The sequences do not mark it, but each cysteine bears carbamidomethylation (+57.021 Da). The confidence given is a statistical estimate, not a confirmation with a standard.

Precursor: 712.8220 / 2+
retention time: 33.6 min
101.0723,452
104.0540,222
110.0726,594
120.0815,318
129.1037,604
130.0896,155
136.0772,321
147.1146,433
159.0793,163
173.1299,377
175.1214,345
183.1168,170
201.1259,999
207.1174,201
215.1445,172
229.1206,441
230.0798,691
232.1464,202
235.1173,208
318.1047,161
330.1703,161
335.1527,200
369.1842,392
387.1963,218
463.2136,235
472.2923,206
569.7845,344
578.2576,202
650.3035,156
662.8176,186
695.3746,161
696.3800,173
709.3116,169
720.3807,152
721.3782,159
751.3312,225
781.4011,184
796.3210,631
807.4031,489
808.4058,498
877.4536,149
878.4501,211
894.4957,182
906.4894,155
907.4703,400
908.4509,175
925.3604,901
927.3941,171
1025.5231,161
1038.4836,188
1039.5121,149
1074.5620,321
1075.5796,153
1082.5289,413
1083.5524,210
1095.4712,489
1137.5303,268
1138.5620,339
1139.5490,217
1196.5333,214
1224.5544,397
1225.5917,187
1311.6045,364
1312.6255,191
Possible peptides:
- DLTGIESMDQCR [secure, 99%]
Molecular formula: C55H93N17O23S2
Monoisotopic mass: 1423.6072 Da
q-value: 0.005
Protein's organism: Homo sapiens
Observed mass: 1423.629 Da
Peptide ends: one end was not made by the enzyme
Ions assigned: [(101.0723, "imm Q"), (104.0540, "imm M"), (175.1214, "y1"), (201.1259, "a2"), (229.1206, "b2"), (330.1703, "b3"), (335.1527, "y2"), (369.1842, "b4-H2O"), (387.1963, "b4"), (463.2136, "y3"), (796.3210, "y6"), (925.3604, "y7"), (1095.4712, "y9")]

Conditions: Organism: Homo sapiens. Recorded for this sample: strain: HK-2; material: cells. Enzyme used for proteolysis: trypsin. MS instrument: Q Exactive | fragmentation: HCD.